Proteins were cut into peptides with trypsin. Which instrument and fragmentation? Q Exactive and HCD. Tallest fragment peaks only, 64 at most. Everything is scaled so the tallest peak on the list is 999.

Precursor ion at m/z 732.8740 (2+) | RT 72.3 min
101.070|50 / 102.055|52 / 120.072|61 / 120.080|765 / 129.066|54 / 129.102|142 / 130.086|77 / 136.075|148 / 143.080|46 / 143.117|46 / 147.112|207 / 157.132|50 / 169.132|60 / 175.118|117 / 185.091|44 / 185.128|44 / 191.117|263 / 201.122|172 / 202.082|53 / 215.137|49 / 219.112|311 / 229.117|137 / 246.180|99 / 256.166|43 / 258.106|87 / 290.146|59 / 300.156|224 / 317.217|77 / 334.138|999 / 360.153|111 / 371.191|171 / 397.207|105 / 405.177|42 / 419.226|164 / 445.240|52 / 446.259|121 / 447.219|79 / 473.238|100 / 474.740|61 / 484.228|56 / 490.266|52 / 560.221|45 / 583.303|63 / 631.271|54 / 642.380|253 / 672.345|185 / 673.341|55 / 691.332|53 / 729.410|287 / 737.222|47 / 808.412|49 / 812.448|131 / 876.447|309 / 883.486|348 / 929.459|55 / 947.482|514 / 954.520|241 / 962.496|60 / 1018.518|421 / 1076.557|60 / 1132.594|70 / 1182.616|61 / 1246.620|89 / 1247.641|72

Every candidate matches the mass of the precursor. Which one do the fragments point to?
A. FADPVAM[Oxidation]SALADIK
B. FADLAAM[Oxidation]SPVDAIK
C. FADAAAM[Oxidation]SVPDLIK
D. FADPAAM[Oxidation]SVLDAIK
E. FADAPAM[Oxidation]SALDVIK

B. Number of matched b and y ions: 5 for A, 11 for B, 5 for C, 5 for D and 5 for E.

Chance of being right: 0.99
Annotated peaks: imm(F) (120.080); y1-H2O (129.102); y1-NH3 (130.086); AA internal (143.080); y1 (147.112); LA-CO internal (157.132); SP internal (185.091); LA internal (185.128); a2 (191.117); DL-CO internal (201.122); b2 (219.112); DL internal (229.117); LAA internal (256.166); ADL internal (300.156); b3 (334.138); ADLA internal (371.191); a4 (419.226); y4 (446.259); b4 (447.219); y6 (642.380); y7 (729.410); y8-CH4SO (812.448); y8 (876.447); y9-CH4SO (883.486); y9 (947.482); y10-CH4SO (954.520); y10 (1018.518); y12 (1246.620)